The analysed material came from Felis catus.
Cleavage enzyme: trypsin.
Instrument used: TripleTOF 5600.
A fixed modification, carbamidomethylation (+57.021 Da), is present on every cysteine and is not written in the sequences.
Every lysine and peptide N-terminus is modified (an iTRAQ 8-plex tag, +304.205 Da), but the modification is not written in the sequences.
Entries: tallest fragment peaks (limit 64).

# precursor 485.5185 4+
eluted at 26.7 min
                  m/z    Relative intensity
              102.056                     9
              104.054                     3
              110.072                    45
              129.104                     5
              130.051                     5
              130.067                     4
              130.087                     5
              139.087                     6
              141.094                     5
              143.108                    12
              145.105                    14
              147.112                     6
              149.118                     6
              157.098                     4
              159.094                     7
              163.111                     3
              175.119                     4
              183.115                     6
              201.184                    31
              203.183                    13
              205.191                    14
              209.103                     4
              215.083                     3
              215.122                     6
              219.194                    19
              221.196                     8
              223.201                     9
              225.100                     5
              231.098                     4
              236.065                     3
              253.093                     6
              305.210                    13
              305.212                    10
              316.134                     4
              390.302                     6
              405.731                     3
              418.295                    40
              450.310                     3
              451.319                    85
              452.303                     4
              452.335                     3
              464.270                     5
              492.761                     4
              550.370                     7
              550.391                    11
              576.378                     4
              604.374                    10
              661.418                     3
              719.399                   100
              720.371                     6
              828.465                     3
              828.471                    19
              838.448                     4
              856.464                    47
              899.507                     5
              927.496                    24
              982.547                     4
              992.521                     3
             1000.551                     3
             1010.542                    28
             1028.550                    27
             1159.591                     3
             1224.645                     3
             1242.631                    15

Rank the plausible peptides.
1. LWDHATMTEVK (0.99)

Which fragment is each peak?
  102.056 immonium E
  104.054 immonium M
  110.072 immonium H
  159.094 immonium W
  209.103 internal HA
  225.100 internal DH-CO
  231.098 internal TE
  253.093 internal DH
  305.212 tag ion
  390.302 a1
  418.295 b1
  451.319 y1
  550.391 y2
  576.378 a2
  604.374 b2
  661.418 y3-H2O
  719.399 b3
  828.465 a4
  838.448 b4-H2O
  856.464 b4
  899.507 a5
  927.496 b5
  1000.551 a6
  1010.542 b6-H2O
  1028.550 b6
  1159.591 b7
  1242.631 b8-H2O

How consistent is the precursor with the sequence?
We calculate m/z 485.5196, so the error is -2.3 ppm.

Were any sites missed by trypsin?
No site was missed.

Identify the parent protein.
Serine-threonine kinase receptor-associated protein (STRAP, A0ABI7Z2K7), residues 168 to 178.

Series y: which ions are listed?
y1 and y2.